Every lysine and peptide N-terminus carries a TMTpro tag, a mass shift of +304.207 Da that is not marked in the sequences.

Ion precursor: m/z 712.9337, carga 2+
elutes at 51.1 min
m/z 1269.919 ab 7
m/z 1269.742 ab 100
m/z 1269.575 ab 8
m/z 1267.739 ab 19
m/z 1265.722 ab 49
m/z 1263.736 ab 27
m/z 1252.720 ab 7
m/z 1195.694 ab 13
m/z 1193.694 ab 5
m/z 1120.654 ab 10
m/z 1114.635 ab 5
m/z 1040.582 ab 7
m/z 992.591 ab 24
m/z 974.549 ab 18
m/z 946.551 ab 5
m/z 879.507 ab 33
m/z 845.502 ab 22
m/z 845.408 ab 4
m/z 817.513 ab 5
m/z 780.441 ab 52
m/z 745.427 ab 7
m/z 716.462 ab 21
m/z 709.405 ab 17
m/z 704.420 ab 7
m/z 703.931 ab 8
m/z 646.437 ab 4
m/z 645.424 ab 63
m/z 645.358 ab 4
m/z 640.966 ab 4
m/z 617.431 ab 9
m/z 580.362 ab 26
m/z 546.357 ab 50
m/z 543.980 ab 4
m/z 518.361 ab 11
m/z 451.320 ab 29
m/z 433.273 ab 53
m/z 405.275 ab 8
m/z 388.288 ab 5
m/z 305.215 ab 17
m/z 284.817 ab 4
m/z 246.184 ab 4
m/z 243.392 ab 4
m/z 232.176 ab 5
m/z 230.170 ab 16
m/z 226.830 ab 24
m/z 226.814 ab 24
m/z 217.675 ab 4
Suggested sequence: QLVAEEK
Estimated confidence: firm, 99%
Runners-up: nothing close
Modified residues: only the fixed ones; Theoretical neutral mass: 1423.8532 Da; Precursor error: -0.2 ppm; Bonds covered: 6 of 6; Residues the ladder does not order: none
Peak identities:
305.22 intact tag
405.28 a1
433.27 b1
451.32 y1
518.36 a2
546.36 b2
580.36 y2
617.43 a3
645.42 b3
703.93 p-H2O 2+
704.42 p-NH3 2+
709.41 y3
716.46 b4
780.44 y4
817.51 a5
845.50 b5
879.51 y5
946.55 a6
974.55 b6
992.59 y6

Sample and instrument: The enzyme used for digestion was trypsin. Data were collected on Orbitrap Fusion Lumos.